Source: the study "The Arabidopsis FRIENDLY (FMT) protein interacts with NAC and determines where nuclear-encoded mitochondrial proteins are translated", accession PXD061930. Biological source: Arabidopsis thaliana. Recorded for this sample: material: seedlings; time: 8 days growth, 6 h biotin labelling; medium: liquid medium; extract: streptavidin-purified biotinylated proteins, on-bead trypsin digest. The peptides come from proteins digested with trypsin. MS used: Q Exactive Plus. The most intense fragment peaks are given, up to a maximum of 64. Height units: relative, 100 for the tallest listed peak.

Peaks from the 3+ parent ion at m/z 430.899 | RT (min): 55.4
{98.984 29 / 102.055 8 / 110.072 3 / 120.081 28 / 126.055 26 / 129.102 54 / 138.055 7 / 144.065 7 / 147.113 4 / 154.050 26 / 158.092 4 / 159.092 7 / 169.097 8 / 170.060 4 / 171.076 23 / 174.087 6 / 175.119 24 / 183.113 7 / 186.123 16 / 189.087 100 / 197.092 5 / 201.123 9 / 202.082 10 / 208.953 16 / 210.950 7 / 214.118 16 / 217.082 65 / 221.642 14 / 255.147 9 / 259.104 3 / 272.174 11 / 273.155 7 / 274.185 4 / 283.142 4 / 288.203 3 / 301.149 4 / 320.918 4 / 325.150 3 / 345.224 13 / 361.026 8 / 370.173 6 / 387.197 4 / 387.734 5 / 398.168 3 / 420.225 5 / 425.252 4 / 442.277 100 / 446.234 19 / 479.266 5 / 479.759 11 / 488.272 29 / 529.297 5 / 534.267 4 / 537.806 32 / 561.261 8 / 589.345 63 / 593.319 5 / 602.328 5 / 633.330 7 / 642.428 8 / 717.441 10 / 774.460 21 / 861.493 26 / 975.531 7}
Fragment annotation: [(175.119, "y1 +R"), (274.185, "y2 +V"), (345.224, "y3 +A"), (442.277, "y4 +P"), (221.642, "y4(2+)"), (589.345, "y5 +F"), (717.441, "y6 +K"), (774.460, "y7 +G"), (387.734, "y7(2+)"), (861.493, "y8 +S"), (975.531, "y9 +N"), (488.272, "y9(2+)"), (537.806, "y10(2+) +V"), (602.328, "y11(2+) +E"), (217.082, "b2 +SE"), (158.092, "y1-17"), (425.252, "y4-17"), (479.266, "y9-18(2+)"), (479.759, "y9-17(2+)"), (529.297, "y10-17(2+)"), (593.319, "y11-18(2+)"), (189.087, "a2"), (169.097, "internal PA"), (174.087, "internal NS-28"), (186.123, "internal GK"), (202.082, "internal NS"), (214.118, "internal VN"), (255.147, "internal SGK-18"), (259.104, "internal NSG"), (273.155, "internal SGK"), (283.142, "internal VNS-18"), (301.149, "internal VNS"), (387.197, "internal NSGK"), (420.225, "internal SGKF"), (102.055, "Imm-E"), (120.081, "Imm-F")]
Sequences that fit:
  SEVNSGKFPAVR, probability 99%
Elemental formula: C56H91N17O18; Intensity explained: 68%; Bond coverage: 11 of 11; Protein: Sucrose-phosphate synthase 1 (SPS1, Q94BT0); Taxon: Arabidopsis thaliana; Precursor neutral mass: 1289.675 Da